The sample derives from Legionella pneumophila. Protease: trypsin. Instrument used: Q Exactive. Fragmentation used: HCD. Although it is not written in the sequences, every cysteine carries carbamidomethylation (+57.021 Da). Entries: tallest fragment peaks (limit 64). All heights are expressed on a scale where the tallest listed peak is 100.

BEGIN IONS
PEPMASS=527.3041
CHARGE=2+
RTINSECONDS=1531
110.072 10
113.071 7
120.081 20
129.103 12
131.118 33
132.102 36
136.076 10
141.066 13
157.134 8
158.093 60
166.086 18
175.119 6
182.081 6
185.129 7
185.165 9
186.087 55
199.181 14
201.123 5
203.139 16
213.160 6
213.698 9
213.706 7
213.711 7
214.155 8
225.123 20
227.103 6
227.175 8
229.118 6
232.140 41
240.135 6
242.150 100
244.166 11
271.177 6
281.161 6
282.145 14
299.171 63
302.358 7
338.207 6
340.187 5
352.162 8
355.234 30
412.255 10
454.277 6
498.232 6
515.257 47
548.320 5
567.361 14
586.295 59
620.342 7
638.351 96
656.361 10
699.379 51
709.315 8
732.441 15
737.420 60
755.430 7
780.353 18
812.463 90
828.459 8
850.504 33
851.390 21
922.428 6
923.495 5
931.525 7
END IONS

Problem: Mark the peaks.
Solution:
int IA-CO 157.134
y1-NH3 158.093
y1 175.119
int IA 185.129
int LI-CO 199.181
a2 214.155
b2-NH3 225.123
int LI 227.175
y2 232.140
int APA 240.135
b2 242.150
b3-NH3 338.207
b3 355.234
y5-NH3 498.232
y5 515.257
y6 586.295
y7 699.379
y8 812.463
y9-NH3 923.495

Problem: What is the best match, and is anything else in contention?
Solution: LQLIAPADGR (confidence 90%)

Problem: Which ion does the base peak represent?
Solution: Ion: b2. m/z: 242.150. Corresponds to the first 2 residues (LQ), charge 1+.